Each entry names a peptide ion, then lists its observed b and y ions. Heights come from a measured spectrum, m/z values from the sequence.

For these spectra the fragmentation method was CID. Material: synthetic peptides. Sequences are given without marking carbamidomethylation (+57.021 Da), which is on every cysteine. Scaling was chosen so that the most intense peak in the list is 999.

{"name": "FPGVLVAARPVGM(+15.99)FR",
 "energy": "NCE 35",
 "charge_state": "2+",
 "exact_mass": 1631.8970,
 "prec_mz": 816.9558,
 "data": [[911.55, 999, "b9"], [722.37, 596, "y6"], [755.45, 352, "b8"], [613.37, 340, "b6"], [684.41, 261, "b7"], [514.30, 256, "b5"], [694.90, 238, "y13++"], [1107.67, 206, "b11"], [1458.79, 199, "b14"], [401.22, 191, "b4"], [656.37, 164, "b13++"], [322.19, 114, "y2"], [743.42, 107, "y14++"], [1164.69, 87, "b12"], [302.15, 86, "b3"], [469.22, 80, "y3"], [526.24, 78, "y4"], [729.90, 77, "b14++"], [1311.72, 66, "b13"], [510.77, 64, "y9++"], [625.31, 61, "y5"], [1020.54, 52, "y9"], [554.34, 48, "b11++"], [666.38, 46, "y12++"], [949.50, 45, "y8"], [1232.69, 41, "y11"], [878.47, 35, "y7"], [456.28, 31, "b9++"], [245.13, 29, "b2"], [560.31, 27, "y10++"], [1008.60, 25, "b10"], [616.85, 23, "y11++"], [1119.61, 20, "y10"], [475.26, 17, "y8++"], [504.80, 4, "b10++"], [1485.84, 3, "y14"]]}

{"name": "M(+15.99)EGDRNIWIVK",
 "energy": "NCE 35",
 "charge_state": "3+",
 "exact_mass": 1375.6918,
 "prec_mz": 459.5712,
 "data": [[550.81, 999, "y9++"], [615.34, 511, "y10++"], [615.80, 511, "b10++"], [545.34, 349, "y4"], [359.27, 263, "y3"], [566.27, 150, "b9++"], [416.68, 111, "b7++"], [509.72, 101, "b8++"], [147.11, 91, "y1"], [277.09, 90, "b2"], [360.14, 87, "b6++"], [246.18, 85, "y2"], [522.30, 78, "y8++"], [464.79, 59, "y7++"], [449.13, 39, "b4"], [273.18, 37, "y4++"], [832.36, 33, "b7"], [658.43, 29, "y5"], [719.28, 22, "b6"], [303.12, 19, "b5++"], [1018.44, 18, "b8"], [329.72, 18, "y5++"], [772.47, 18, "y6"], [334.11, 14, "b3"], [1131.53, 8, "b9"], [180.14, 6, "y3++"], [605.23, 6, "b5"], [928.57, 1, "y7"]]}

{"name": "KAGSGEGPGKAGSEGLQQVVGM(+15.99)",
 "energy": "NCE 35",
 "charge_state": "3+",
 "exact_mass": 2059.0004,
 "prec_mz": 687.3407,
 "data": [[919.47, 999, "b20++"], [869.94, 417, "b19++"], [947.98, 254, "b21++"], [223.07, 76, "y2"], [820.41, 75, "b18++"], [756.38, 67, "b17++"], [322.14, 50, "y3"], [549.27, 23, "y5"], [607.29, 22, "b14++"], [677.33, 17, "y6"], [421.21, 16, "y4"], [660.33, 16, "y13++"], [530.26, 10, "b6"], [542.77, 9, "b13++"], [499.26, 8, "b12++"], [847.43, 8, "y8"], [470.75, 8, "b11++"], [435.23, 7, "b10++"], [587.28, 5, "b7"], [635.80, 4, "b15++"], [741.35, 4, "b9"], [1191.57, 4, "y12"], [966.46, 4, "y21++"], [940.48, 4, "b11"], [902.43, 4, "y19++"], [1063.51, 3, "y10"], [930.94, 3, "y20++"], [976.48, 3, "y9"], [830.40, 3, "y17++"], [737.37, 2, "y15++"], [1120.53, 2, "y11"], [997.51, 2, "b12"], [765.88, 2, "y16++"], [1213.58, 2, "b14"], [790.41, 1, "y7"], [294.14, 1, "b7++"], [371.18, 1, "b9++"], [344.19, 1, "b4"], [257.16, 1, "b3"], [1383.69, 1, "b16"]]}

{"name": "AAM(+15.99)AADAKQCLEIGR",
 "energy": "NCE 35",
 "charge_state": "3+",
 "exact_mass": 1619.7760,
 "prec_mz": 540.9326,
 "data": [[666.34, 999, "y12++"], [739.86, 547, "y13++"], [595.30, 486, "y10++"], [630.82, 427, "y11++"], [517.72, 197, "b10++"], [474.27, 159, "y4"], [432.19, 100, "b5"], [587.35, 89, "y5"], [747.38, 76, "y6"], [290.12, 76, "b3"], [638.79, 76, "b12++"], [345.22, 69, "y3"], [574.27, 69, "b11++"], [361.15, 66, "b4"], [502.27, 63, "y8++"], [875.44, 56, "y7"], [437.71, 49, "b9++"], [438.22, 49, "y7++"], [618.26, 41, "b7"], [746.35, 32, "b8"], [695.33, 30, "b13++"], [232.14, 23, "y2"], [547.22, 22, "b6"], [374.19, 19, "y6++"], [775.38, 14, "y14++"], [874.41, 12, "b9"], [723.84, 8, "b14++"], [1034.44, 6, "b10"], [373.68, 6, "b8++"], [175.12, 4, "y1"], [173.12, 4, "y3++"], [294.18, 4, "y5++"], [1147.52, 3, "b11"], [237.64, 2, "y4++"], [1074.57, 2, "y9"], [1003.54, 1, "y8"], [1276.57, 1, "b12"], [1189.60, 1, "y10"]]}

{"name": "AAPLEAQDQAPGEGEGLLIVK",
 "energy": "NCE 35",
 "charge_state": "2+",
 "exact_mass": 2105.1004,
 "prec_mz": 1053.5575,
 "data": [[1111.64, 999, "y11"], [982.52, 615, "y19++"], [995.48, 590, "b10"], [1182.67, 251, "y12"], [924.44, 135, "b9"], [1425.76, 133, "y14"], [828.52, 131, "y8"], [1278.60, 89, "b13"], [1310.73, 81, "y13"], [1860.93, 79, "b19"], [1747.85, 73, "b18"], [1624.85, 70, "y16"], [1553.82, 67, "y15"], [1464.66, 59, "b15"], [796.38, 54, "b8"], [681.36, 43, "b7"], [642.45, 42, "y6"], [1634.77, 42, "b17"], [1014.58, 38, "y10"], [472.35, 36, "y4"], [553.30, 28, "b6"], [482.26, 27, "b5"], [1960.00, 25, "b20"], [359.27, 25, "y3"], [1753.90, 18, "y17"], [771.50, 17, "y7"], [585.43, 17, "y5"], [957.56, 17, "y9"], [877.45, 15, "y17++"], [1092.53, 14, "b11"], [1335.62, 13, "b14"], [1521.68, 12, "b16"], [556.32, 6, "y11++"], [353.22, 6, "b4"], [777.41, 5, "y15++"], [1149.55, 5, "b12"], [507.80, 4, "y10++"], [1866.98, 2, "y18"], [713.38, 2, "y14++"], [1964.03, 1, "y19"]]}

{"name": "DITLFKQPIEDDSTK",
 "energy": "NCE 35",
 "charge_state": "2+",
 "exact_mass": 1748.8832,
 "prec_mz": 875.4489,
 "data": [[904.43, 999, "y8"], [1160.58, 497, "y10"], [846.47, 430, "b7"], [1307.65, 367, "y11"], [1032.48, 237, "y9"], [761.39, 231, "y13++"], [817.94, 231, "y14++"], [1300.68, 142, "b11"], [590.32, 125, "b5"], [450.22, 120, "y4"], [694.29, 115, "y6"], [1415.71, 109, "b12"], [565.25, 93, "y5"], [710.87, 75, "y12++"], [335.19, 67, "y3"], [330.17, 66, "b3"], [654.33, 63, "y11++"], [443.25, 61, "b4"], [1185.65, 61, "b10"], [1056.61, 52, "b9"], [1420.73, 43, "y12"], [718.41, 38, "b6"], [807.37, 34, "y7"], [580.79, 33, "y10++"], [1521.78, 27, "y13"], [1603.79, 25, "b14"], [1502.74, 23, "b13"], [404.19, 16, "y7++"], [943.52, 13, "b8"], [802.40, 8, "b14++"], [423.74, 4, "b7++"], [708.36, 3, "b12++"], [593.33, 3, "b10++"], [650.84, 3, "b11++"], [248.16, 3, "y2"], [751.87, 3, "b13++"], [472.27, 3, "b8++"]]}

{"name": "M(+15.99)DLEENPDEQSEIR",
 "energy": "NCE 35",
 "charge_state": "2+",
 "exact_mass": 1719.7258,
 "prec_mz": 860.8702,
 "data": [[973.46, 999, "y8"], [1087.50, 504, "y9"], [748.28, 267, "b6"], [1216.54, 257, "y10"], [1217.46, 157, "b10"], [1345.59, 153, "y11"], [634.24, 150, "b5"], [376.15, 130, "b3"], [632.34, 123, "y5"], [505.20, 123, "b4"], [504.28, 118, "y4"], [761.38, 97, "y6"], [729.84, 89, "y12++"], [1089.40, 64, "b9"], [1546.62, 50, "b13"], [876.41, 44, "y7"], [288.20, 40, "y2"], [487.23, 39, "y8++"], [960.36, 36, "b8"], [417.25, 31, "y3"], [263.07, 28, "b2"], [1458.67, 27, "y12"], [1433.54, 26, "b12"], [845.33, 17, "b7"], [1304.49, 14, "b11"], [673.30, 5, "y11++"], [1573.70, 4, "y13"], [544.25, 4, "y9++"], [608.78, 4, "y10++"], [787.35, 3, "y13++"]]}

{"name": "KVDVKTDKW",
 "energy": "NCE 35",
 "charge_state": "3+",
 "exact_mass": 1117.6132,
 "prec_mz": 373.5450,
 "data": [[388.72, 999, "y6++"], [549.27, 671, "y4"], [495.77, 537, "y8++"], [446.23, 153, "y7++"], [448.22, 122, "y3"], [442.27, 82, "b4"], [677.36, 55, "y5"], [570.36, 46, "b5"], [786.44, 43, "b7"], [393.72, 27, "b7++"], [776.43, 9, "y6"], [339.18, 3, "y5++"], [224.61, 2, "y3++"], [671.41, 2, "b6"], [221.64, 2, "b4++"], [891.46, 1, "y7"], [167.10, 1, "y2++"], [114.59, 1, "b2++"]]}

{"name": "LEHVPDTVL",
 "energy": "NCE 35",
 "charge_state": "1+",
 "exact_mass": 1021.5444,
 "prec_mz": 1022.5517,
 "data": [[891.46, 999, "b8"], [479.26, 814, "b4"], [544.30, 607, "y5"], [380.19, 387, "b3"], [780.43, 300, "y7"], [792.39, 294, "b7"], [643.37, 128, "y6"], [691.34, 111, "b6"], [909.47, 20, "y8"], [332.22, 11, "y3"], [576.31, 6, "b5"], [447.24, 5, "y4"]]}

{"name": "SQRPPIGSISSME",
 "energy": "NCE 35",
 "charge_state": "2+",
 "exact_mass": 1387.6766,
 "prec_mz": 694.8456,
 "data": [[621.32, 999, "b12++"], [1017.49, 593, "y10"], [936.53, 552, "b9"], [679.39, 382, "b6"], [372.20, 368, "b3"], [1023.56, 269, "b10"], [555.80, 254, "b11++"], [1110.59, 226, "b11"], [1173.59, 196, "y11"], [453.16, 152, "y4"], [823.39, 137, "y8"], [823.44, 137, "b8"], [566.25, 127, "y5"], [566.30, 127, "b5"], [279.10, 120, "y2"], [710.30, 102, "y7"], [587.30, 67, "y11++"], [736.41, 63, "b7"], [512.28, 62, "b10++"], [651.33, 57, "y12++"], [366.13, 57, "y3"], [653.28, 54, "y6"], [1241.63, 46, "b12"], [469.25, 32, "b4"], [468.77, 32, "b9++"], [216.10, 28, "b2"], [920.44, 23, "y9"], [340.20, 9, "b6++"], [412.22, 8, "b8++"]]}